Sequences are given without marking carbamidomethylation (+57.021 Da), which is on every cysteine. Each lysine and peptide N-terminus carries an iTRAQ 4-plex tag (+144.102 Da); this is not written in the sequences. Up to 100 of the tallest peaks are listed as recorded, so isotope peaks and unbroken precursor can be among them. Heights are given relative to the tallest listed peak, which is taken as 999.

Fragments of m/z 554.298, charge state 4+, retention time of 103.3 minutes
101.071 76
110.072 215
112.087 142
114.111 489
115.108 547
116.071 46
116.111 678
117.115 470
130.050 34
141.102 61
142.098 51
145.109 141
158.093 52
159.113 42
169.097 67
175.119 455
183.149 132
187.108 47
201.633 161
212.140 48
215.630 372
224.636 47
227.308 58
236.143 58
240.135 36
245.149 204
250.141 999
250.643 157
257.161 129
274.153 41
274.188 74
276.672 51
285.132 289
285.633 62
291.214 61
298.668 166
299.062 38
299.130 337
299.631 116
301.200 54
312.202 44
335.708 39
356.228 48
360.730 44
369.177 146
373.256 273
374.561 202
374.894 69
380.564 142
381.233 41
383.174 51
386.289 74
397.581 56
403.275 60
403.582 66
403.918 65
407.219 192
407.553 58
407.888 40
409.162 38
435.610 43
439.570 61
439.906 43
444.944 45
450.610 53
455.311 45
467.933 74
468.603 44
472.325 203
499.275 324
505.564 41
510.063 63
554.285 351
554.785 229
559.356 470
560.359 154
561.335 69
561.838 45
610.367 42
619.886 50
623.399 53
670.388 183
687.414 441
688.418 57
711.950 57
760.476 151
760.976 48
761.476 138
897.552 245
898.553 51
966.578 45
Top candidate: ERS(+79.97)PALKS(+79.97)PLQSVVVR [99%]
Modified residues: phosphorylation on S3 and phosphorylation on S8 | Elemental formula: C85[13C]6H162N26[15N]2O31P2 | Theoretical neutral mass: 2213.1578 Da | Matched intensity: 66% | Bonds covered: 11 of 15 | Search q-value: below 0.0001 | Species: Mus musculus | Measured neutral mass: 2213.163 Da | Residues the ladder does not order: P4-A5, L6-S8, P9-L10
What each peak is: 250.141 b3-H3PO4²⁺, 116.111 reporter ion, 115.108 reporter ion, 114.111 reporter ion, 117.115 reporter ion, 559.356 y5, 175.119 y1, 687.414 y6, 215.630 b2²⁺, 299.130 b3²⁺, 499.275 b3-H3PO4, 373.256 y3, 897.552 y8, 472.325 y4, 670.388 y6-NH3, 298.668 b4-H3PO4²⁺, 250.643 b3-H3PO4²⁺ iso1, 560.359 y5 iso1, 760.476 y13-H3PO4²⁺, 112.087 imm R-NH3, 145.109 cleaved tag, 257.161 y2-NH3, 299.631 b3²⁺ iso1, 101.071 imm Q, 386.289 internal LK, 274.188 y2, 169.097 internal PA, 141.102 internal PA-CO, 711.950 y12-H3PO4²⁺, 688.418 y6 iso1, 158.093 y1-NH3, 383.174 b5²⁺, 898.553 y8 iso1, 619.886 y10-H3PO4²⁺, 760.976 y13-H3PO4²⁺ iso1, 356.228 y3-NH3, 187.108 internal SV, 966.578 y9-H3PO4, 159.113 internal SV-CO, 274.153 b1

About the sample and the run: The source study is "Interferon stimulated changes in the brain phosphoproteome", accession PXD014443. Sample origin: Mus musculus. Conditions of this sample: material: primary astrocytes; extract: singly phosphorylated peptides; fraction: 2. Digested with trypsin. The measurements were made on Q Exactive.